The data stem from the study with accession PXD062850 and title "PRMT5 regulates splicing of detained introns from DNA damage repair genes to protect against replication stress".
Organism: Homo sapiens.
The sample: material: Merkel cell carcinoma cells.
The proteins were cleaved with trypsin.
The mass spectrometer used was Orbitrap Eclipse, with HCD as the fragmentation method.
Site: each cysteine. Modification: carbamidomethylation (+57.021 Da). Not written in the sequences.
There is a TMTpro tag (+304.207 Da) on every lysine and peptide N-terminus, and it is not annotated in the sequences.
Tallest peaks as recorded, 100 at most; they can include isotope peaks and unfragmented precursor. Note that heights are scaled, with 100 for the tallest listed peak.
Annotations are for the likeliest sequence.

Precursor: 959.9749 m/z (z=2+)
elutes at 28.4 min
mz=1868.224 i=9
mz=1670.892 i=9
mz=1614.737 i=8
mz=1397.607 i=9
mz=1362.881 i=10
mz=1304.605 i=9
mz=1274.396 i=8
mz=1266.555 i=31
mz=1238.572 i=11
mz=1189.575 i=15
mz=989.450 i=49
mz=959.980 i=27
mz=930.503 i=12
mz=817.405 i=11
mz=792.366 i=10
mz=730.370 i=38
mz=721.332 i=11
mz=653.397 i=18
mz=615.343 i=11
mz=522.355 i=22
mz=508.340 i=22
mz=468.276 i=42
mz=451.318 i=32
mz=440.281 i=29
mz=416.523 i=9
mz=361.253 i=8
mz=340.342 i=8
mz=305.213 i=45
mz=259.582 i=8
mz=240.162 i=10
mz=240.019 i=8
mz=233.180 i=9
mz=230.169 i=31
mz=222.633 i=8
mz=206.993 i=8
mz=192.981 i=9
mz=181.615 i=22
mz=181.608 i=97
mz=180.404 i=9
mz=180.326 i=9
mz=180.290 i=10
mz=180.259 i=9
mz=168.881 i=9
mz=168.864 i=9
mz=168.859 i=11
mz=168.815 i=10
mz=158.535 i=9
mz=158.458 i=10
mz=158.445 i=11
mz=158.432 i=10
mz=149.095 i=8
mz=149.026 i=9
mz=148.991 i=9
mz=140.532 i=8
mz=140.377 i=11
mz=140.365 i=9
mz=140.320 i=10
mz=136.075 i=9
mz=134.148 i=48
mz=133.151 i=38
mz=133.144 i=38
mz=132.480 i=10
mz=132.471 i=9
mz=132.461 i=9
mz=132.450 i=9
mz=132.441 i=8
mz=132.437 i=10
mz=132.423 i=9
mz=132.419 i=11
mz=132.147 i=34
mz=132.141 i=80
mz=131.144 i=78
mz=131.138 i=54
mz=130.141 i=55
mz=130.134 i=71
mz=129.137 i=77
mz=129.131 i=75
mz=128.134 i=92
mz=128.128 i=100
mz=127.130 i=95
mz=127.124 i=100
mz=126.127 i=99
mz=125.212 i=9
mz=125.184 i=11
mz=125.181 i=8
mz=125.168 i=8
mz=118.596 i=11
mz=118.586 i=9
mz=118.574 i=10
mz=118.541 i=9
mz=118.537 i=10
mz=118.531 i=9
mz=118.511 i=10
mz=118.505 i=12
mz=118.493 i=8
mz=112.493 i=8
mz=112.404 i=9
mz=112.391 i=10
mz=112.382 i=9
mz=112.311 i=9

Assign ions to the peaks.
reporter = 126.127, reporter = 127.124, reporter = 127.130, reporter = 128.128, reporter = 128.134, reporter = 129.131, reporter = 129.137, reporter = 130.134, reporter = 130.141, reporter = 131.138, reporter = 131.144, reporter = 132.141, reporter = 132.147, reporter = 133.144, reporter = 133.151, reporter = 134.148, immonium Y = 136.075, cleaved tag = 305.213, a1 = 440.281, y1 = 451.318, b1 = 468.276, y2 = 522.355, b2 = 615.343, y3 = 653.397, b3 = 730.370, b4 = 817.405, y5 = 930.503, p²⁺ = 959.980, b6 = 989.450, y8 = 1189.575, b8 = 1266.555, y9 = 1304.605, b9 = 1397.607

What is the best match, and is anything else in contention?
YFDSGDYNMAK
Assignment confidence: 99%

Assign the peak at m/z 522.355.
The identity of the m/z 522.355 peak is y2: the last 2 residues (AK), charge 1+.